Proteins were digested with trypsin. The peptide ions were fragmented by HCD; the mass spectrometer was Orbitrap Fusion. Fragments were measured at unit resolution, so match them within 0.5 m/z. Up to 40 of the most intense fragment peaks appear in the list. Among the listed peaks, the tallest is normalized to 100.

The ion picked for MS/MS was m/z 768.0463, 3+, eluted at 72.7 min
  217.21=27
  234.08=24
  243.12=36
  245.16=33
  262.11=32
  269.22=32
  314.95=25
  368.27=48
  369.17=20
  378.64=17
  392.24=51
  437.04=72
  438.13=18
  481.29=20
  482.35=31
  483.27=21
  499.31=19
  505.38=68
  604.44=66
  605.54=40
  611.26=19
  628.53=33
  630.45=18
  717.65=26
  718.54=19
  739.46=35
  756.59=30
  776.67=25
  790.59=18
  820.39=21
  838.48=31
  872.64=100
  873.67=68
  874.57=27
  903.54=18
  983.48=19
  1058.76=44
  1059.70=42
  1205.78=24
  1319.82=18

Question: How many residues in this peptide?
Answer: 20 residues long.

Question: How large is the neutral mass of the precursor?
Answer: M = (m/z − 1.00728) × 3 = 2301.117 Da.

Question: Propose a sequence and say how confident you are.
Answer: EAGQNQQVQNFGEPFFLVIH, near certain

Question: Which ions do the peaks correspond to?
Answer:
872.64 y(7)
437.04 y(7)^2
873.67 y(7) M+1
368.27 y(3)
1058.76 y(9)
739.46 b(7)-NH3
628.53 y(5)
269.22 y(2)
482.35 b(5)-H2O
756.59 b(7)
314.95 y(5)^2 or b(6)^2
1205.78 y(10)
481.29 y(4)
983.48 b(9)
611.26 b(6)-NH3
1319.82 y(11)